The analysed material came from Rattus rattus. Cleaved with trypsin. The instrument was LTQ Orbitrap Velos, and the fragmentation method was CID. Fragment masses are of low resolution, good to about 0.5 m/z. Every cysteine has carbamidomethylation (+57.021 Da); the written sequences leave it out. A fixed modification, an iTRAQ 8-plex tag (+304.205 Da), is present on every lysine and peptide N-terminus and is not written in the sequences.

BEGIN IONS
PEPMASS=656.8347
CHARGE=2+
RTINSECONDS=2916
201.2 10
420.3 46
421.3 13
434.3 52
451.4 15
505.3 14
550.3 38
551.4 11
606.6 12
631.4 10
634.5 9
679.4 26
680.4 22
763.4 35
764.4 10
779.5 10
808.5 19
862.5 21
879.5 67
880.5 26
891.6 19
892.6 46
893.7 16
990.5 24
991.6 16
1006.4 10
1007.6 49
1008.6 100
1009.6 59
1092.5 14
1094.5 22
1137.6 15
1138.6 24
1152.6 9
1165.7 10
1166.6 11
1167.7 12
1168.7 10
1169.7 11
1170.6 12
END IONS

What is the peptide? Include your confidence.
EAEEVFER
Confidence: 99%

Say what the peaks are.
451.4 y3; 550.3 y4; 679.4 y5; 808.5 y6; 879.5 y7; 434.3 b1; 505.3 b2; 634.5 b3; 763.4 b4; 862.5 b5; 1138.6 b7; 551.4 y4+i; 764.4 b4+i; 880.5 y7+i

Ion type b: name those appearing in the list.
b1, b2, b3, b4, b5 and b7.

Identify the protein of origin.
Telomeric repeat-binding factor (Terf1, A6JFC1, Rattus norvegicus), residues 179 to 186.

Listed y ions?
y3, y4, y5, y6 and y7.

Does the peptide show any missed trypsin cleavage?
None were missed.